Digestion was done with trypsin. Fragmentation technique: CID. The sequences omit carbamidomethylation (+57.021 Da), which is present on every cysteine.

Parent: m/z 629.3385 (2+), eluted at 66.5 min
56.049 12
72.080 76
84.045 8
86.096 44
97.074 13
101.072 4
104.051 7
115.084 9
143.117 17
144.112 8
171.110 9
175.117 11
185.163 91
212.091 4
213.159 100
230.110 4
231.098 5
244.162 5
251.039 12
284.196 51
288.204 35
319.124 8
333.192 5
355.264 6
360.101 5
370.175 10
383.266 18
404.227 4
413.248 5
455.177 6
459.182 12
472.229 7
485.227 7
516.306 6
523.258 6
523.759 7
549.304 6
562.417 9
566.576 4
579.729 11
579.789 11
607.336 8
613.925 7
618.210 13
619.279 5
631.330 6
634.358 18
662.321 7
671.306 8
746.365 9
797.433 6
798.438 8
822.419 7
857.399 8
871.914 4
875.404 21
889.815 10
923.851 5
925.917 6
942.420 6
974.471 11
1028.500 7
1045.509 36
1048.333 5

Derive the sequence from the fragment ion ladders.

Taking the precursor at m/z 629.3385 with its charge of 2+, we get a neutral mass of 1256.662 Da.

y series read C-terminus first; origin at water plus a proton (19.018):
y1 175.117: +156.099 = R
y2 288.204: +113.087 = L/I
y4 516.306: +228.102 = a gap, perhaps D + L/I, or E + V, or M + P, or N + N
y5 631.330: +115.024 = D
y6 746.365: +115.035 = D
y7 875.404: +129.039 = E
y8 974.471: +99.067 = V
y9 1045.509: +71.038 = A
From the last y ion to the intact peptide (MH+): 212.16 = a gap, perhaps L/I + V

Reading the b ions from the N-terminus, with a proton (1.007) as the start:
b2 213.159: +212.152 = a gap, perhaps L/I + V
b3 284.196: +71.037 = A
b4 383.266: +99.070 = V

Putting the steps together: {212.152}AVEDD{228.102}LR. This is not a full sequence. Mass does not tell L from I, so L stands for either.

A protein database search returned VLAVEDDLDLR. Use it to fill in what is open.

The gap of 212.152 is VL, calculated 212.152.
The gap of 228.102 is LD, calculated 228.111.
Its calculated mass is 1256.661 Da, and the precursor gives 1256.662.

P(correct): 99%
Fragment annotation: imm. V at 72.080, imm. E-H2O at 84.045, imm. L/I at 86.096, internal-AV-CO at 143.117, internal-AV at 171.110, y1 at 175.117, a2 at 185.163, b2 at 213.159, b3 at 284.196, y2 at 288.204, internal-EDD at 360.101, b4 at 383.266, y4 at 516.306, y9^2+ at 523.258, y9^2+ 13C at 523.759, y10^2+ at 579.789, y5 at 631.330, y6 at 746.365, y7-H2O at 857.399, y7 at 875.404, y8 at 974.471, y9-NH3 at 1028.500, y9 at 1045.509